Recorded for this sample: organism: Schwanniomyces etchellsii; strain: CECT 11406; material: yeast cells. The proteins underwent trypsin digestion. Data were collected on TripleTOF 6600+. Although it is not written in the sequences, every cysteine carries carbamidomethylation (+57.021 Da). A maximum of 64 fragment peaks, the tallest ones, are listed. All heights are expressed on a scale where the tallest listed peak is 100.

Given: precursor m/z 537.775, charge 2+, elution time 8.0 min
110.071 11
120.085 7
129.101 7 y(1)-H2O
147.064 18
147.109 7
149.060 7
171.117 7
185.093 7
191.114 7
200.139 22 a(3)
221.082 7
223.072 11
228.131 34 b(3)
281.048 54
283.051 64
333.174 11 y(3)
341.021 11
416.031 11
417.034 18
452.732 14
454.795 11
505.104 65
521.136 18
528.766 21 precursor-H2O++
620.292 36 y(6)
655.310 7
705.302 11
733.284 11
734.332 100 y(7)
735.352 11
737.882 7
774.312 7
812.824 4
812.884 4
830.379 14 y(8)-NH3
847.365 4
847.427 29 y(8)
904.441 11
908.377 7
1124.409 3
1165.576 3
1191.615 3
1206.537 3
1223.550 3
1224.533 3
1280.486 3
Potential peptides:
  GGIINGETGEK, 0.90
Modified residues: none | Formula: C44H75N13O18 | Bonds covered: 4 of 10 | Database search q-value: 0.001 | Precursor neutral mass: 1073.535 Da | Residues whose order the peaks leave open: G1-I3, G6-T8, G9-K11